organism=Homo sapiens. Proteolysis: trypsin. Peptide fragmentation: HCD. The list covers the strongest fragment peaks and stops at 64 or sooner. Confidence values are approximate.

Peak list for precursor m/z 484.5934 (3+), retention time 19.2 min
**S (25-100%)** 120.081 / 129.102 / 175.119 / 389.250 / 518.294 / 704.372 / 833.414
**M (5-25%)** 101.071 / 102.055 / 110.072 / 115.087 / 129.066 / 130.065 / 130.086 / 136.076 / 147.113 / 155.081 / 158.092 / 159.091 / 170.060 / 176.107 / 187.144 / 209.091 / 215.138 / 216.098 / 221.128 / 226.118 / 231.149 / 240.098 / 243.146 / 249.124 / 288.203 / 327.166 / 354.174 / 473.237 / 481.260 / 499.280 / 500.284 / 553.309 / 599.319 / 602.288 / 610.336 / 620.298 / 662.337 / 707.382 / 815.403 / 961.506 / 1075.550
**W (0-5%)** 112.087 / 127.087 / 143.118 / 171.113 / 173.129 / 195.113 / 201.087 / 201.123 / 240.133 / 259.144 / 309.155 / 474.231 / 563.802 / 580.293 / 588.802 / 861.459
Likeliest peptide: KFTNKEWETIR (prob. 0.99)
Mass error: +1.0 ppm
Backbone bonds with an ion: 10 of 10
Species: Homo sapiens
Fragment ions:
102.055,E immonium
112.087,R-NH3 immonium
120.081,F immonium
158.092,y1-NH3
159.091,W immonium
175.119,y1
187.144,int(TI-CO)
215.138,int(TI)
216.098,int(TN)
221.128,int(FT-CO)
243.146,int(NK)
249.124,int(FT)
259.144,b2-NH3
288.203,y2
389.250,y3
473.237,int(TNKE)
474.231,b4-NH3
481.260,y7^2+
500.284,y4-H2O
518.294,y4
580.293,y9-NH3^2+
588.802,y9^2+
662.337,y10^2+
704.372,y5
815.403,y6-H2O
833.414,y6
961.506,y7
1075.550,y8